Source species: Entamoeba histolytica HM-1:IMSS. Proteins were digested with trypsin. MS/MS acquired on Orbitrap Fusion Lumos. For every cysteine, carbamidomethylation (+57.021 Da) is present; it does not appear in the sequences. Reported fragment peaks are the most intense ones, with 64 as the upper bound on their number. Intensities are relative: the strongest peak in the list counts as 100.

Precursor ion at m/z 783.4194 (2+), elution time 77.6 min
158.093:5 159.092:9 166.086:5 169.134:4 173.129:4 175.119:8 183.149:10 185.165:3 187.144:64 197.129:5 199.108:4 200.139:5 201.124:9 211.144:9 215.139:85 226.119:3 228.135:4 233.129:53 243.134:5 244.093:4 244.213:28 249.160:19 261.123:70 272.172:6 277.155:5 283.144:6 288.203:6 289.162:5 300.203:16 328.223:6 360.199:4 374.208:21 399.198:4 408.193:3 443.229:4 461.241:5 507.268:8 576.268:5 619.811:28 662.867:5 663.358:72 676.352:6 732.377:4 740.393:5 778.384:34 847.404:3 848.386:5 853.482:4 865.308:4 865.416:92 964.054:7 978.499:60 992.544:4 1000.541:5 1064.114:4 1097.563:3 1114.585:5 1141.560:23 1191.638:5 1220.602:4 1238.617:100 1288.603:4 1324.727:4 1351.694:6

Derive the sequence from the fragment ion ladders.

The precursor at m/z 783.4194, charge 2+, has a neutral mass of 1564.824 Da.

y series, reading in from the C-terminus, initial value water plus a proton (19.018):
y1 175.119: +156.101 = R
y2 289.162: +114.043 = N
y3 360.199: +71.037 = A
y4 507.268: +147.069 = F
y 663.358: +156.090 = a gap that could be R, or G + V
y 778.384: +115.026 = perhaps D
y 865.416: +87.032 = S
y 978.499: +113.083 = L/I
y 1141.560: +163.061 = Y
y 1238.617: +97.057 = P
y 1351.694: +113.077 = L/I
Final y -> MH+: 214.14 = a gap that could be L/I + T

b-ion ladder, read starting at the N-terminus, from a single proton (1.007):
b2 215.139: +214.132 = a gap that could be L/I + T
b3 328.223: +113.084 = L/I

These singly charged ions give only part of the sequence: <214.132>LPYLS<115.026><156.090>FANR. L = Leu or Ile.

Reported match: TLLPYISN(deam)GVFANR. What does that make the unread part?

Gap 214.132 -> TL (214.132)
Gap 115.026 -> N(deam) (115.027)
Gap 156.090 -> GV (156.090)
The peptide's calculated mass is 1564.825 Da.

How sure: 0.99
Annotated peaks:
m/z 1238.617: y11
m/z 865.416: y8
m/z 215.139: b2
m/z 663.358: y6
m/z 261.123: internal PY
m/z 187.144: a2
m/z 978.499: y9
m/z 233.129: internal PY-CO
m/z 778.384: y7
m/z 619.811: y11(2+)
m/z 1141.560: y10
m/z 374.208: internal LPY
m/z 249.160: internal YI-CO
m/z 183.149: internal LP-CO
m/z 211.144: internal LP
m/z 201.124: internal IS
m/z 507.268: y4
m/z 175.119: y1
m/z 676.352: y12(2+)
m/z 1351.694: y12
m/z 328.223: b3
m/z 848.386: y8-NH3
m/z 461.241: internal PYIS
m/z 289.162: y2
m/z 277.155: internal YI
m/z 576.268: internal PYISN(deam)
m/z 158.093: y1-NH3
m/z 197.129: b2-H2O
m/z 1220.602: y11-H2O
m/z 360.199: y3
m/z 173.129: internal IS-CO
m/z 847.404: y8-H2O